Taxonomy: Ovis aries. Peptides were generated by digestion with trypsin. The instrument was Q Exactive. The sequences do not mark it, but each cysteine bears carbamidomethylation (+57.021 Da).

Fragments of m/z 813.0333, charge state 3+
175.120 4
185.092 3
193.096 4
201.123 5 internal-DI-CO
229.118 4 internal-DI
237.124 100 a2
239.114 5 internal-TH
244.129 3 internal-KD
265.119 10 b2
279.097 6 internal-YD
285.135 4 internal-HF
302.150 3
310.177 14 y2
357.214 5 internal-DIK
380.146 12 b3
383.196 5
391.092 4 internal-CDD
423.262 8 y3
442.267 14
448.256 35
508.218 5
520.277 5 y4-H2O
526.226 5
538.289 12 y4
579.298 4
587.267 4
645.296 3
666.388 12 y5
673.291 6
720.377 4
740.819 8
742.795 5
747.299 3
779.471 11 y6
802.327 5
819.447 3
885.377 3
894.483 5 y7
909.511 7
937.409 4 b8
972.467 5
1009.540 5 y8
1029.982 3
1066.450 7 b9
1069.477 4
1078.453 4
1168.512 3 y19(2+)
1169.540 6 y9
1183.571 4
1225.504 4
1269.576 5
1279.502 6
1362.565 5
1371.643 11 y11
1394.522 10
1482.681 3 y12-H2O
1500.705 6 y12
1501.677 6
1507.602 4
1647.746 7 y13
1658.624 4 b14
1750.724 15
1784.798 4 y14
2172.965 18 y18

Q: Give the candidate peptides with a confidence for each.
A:
1) TYDATTHFETTCDDIKDIYK | 0.99

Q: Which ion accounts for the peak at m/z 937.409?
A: At m/z 937.409: b8, corresponding to the first 8 residues (TYDATTHF), charge 1+.